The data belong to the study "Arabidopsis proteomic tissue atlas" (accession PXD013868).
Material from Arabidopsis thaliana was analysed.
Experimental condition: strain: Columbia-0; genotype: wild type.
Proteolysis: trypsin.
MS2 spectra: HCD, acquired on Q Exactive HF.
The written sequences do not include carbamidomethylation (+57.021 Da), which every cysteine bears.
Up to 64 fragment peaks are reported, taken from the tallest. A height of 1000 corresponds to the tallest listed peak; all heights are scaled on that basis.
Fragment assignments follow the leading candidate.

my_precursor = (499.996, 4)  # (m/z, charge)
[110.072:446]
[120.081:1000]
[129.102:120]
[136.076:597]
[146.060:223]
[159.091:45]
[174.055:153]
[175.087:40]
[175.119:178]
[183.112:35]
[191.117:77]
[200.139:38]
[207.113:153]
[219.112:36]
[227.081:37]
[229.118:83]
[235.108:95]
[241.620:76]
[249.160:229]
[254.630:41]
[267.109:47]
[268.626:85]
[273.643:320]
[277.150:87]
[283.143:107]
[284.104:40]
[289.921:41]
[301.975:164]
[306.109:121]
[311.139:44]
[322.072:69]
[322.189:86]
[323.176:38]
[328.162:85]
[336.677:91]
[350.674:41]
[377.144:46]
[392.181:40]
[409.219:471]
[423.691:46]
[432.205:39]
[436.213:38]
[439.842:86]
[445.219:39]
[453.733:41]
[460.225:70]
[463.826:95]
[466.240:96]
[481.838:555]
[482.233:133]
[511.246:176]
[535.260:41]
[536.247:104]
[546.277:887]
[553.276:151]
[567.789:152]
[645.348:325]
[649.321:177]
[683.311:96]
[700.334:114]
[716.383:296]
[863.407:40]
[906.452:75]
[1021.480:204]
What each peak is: 175.119 [y1], 322.189 [y2], 409.219 [y3], 546.277 [y4], 273.643 [y4²⁺], 645.348 [y5], 323.176 [y5²⁺], 716.383 [y6], 906.452 [y7], 453.733 [y7²⁺], 1021.480 [y8], 511.246 [y8²⁺], 567.789 [y9²⁺], 649.321 [y10²⁺], 482.233 [y11³⁺], 200.139 [b2], 466.240 [b4], 553.276 [b5], 700.334 [b6], 350.674 [b6²⁺], 863.407 [b7], 432.205 [b7²⁺], 445.219 [y7-NH3²⁺], 183.112 [b2-NH3], 535.260 [b5-H2O], 536.247 [b5-NH3], 268.626 [b5-NH3²⁺], 683.311 [b6-NH3], 423.691 [b7-NH3²⁺], 207.113 [internal-SF-CO], 229.118 [internal-LD], 235.108 [internal-SF], 267.109 [internal-EH], 283.143 [internal-FY-CO], 306.109 [internal-DW[+3.9949]], 311.139 [internal-FY], 377.144 [internal-DW[+3.9949]A], 392.181 [internal-YLD], 110.072 [Imm-H], 120.081 [Imm-F], 136.076 [Imm-Y], 159.091 [Imm-W]
Proposed peptides:
#1 KAEHSFYLDW[+3.9949]AVHSFR: probable
Matched intensity: 75%
Bond coverage: 13 of 15
Precursor neutral mass: 1995.955 Da